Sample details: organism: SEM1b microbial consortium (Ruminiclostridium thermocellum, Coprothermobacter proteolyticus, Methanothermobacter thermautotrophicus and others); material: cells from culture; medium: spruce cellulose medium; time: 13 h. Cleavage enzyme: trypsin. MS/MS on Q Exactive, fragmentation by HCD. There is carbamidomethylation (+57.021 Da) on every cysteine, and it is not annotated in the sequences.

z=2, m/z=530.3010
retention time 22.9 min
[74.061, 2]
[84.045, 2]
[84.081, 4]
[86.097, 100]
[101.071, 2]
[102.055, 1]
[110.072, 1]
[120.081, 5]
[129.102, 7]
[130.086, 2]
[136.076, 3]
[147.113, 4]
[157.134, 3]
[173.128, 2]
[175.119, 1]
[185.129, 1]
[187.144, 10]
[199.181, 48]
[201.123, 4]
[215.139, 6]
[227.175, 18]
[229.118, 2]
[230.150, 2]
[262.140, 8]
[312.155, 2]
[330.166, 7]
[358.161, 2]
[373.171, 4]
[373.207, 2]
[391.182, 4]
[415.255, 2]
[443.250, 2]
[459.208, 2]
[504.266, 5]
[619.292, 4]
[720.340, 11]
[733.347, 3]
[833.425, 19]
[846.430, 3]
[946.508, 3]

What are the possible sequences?
IIITDIEDK - 99%

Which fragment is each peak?
y1 at 147.113, y2 at 262.140, y3 at 391.182, y4 at 504.266, y5 at 619.292, y6 at 720.340, y7 at 833.425, y8 at 946.508, b2 at 227.175, y1-H2O at 129.102, y1-NH3 at 130.086, y3-H2O at 373.171, a2 at 199.181, internal-IT-CO at 187.144, internal-DI-CO at 201.123, internal-IT at 215.139, internal-DI at 229.118, internal-ITD-H2O at 312.155, internal-ITD at 330.166, internal-DIE at 358.161, internal-IITD at 443.250, internal-TDIE at 459.208, immonium T at 74.061, immonium E-H2O at 84.045, immonium K-NH3 at 84.081, immonium L/I at 86.097, immonium E at 102.055

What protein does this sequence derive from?
CheW protein (Cthe_0878, A3DDT3, Acetivibrio thermocellus), residues 75 to 83.